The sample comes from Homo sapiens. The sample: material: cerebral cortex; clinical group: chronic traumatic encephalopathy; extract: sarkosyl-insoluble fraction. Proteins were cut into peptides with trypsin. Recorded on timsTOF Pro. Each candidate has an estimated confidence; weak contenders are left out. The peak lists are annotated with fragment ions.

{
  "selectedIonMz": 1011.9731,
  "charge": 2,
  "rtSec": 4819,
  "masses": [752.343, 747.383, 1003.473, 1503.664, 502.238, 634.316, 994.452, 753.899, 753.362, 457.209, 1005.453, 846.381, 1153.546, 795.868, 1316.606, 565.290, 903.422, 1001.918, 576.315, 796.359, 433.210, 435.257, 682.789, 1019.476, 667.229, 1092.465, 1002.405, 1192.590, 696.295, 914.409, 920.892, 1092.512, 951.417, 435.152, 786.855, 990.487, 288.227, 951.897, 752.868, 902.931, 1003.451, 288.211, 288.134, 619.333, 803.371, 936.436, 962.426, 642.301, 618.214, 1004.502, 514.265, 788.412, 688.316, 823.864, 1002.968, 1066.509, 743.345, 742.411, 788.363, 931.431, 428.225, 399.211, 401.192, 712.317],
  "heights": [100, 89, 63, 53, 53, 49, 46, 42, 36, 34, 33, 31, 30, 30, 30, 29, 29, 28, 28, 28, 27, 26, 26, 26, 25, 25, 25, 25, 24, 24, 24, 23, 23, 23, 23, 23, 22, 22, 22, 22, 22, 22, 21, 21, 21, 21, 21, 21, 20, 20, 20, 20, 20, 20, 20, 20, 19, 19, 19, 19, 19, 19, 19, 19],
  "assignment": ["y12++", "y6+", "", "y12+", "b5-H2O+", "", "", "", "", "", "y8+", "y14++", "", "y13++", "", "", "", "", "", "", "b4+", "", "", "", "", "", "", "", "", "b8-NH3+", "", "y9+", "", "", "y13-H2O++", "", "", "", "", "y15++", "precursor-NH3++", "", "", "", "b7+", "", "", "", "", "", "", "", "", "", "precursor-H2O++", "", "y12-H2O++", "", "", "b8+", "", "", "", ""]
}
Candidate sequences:
#1 SMLTSPWQSEEEGSWLR (confident)
Chemical formula: C88H131N23O30S
Calculated monoisotopic mass: 2021.9153 Da
Mass error: +8.1 ppm
Matched intensity: 33%
Cleavages seen: 8 of 16
Neutral mass: 2021.932 Da
Order taken from the database: S1-M2, P6-W7, E12-R17